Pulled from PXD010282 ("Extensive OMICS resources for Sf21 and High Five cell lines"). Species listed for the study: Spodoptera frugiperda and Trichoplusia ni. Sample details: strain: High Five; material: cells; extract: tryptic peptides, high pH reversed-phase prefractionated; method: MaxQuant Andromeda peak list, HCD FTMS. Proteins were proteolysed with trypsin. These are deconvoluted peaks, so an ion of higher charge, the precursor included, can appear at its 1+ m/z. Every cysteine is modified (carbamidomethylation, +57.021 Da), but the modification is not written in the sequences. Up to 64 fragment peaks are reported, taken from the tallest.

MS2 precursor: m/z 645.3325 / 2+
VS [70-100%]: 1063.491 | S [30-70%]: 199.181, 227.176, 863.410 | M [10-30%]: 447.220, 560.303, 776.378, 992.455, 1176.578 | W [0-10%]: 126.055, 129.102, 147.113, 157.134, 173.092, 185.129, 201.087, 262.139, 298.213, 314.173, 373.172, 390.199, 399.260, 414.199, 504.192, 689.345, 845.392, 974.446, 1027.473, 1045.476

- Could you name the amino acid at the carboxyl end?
  K (lysine).

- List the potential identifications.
  LLAESSELGQDK
Conf.: secure, 99%

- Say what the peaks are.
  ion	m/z
y1 +K	147.11
y2 +D	262.14
y3 +Q	390.20
y4 +G	447.22
y5 +L	560.30
y6 +E	689.35
y7 +S	776.38
y8 +S	863.41
y9 +E	992.46
y10 +A	1063.49
y11 +L	1176.58
b2 +LL	227.18
b3 +A	298.21
y1-18	129.10
y3-17	373.17
y9-18	974.45
y10-18	1045.48
a2	199.18
int(LA-28)	157.13
int(AE-28)	173.09
int(LA)	185.13
int(AE)	201.09
int(LAE)	314.17
int(LGQD)	414.20

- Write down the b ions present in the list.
  b2 and b3.

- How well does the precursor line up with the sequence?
  The m/z should be 645.3328 in theory, so the error is -0.5 ppm.

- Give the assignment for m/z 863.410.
  m/z 863.410 corresponds to y8, i.e. the last 8 residues (SSELGQDK), charge 1+.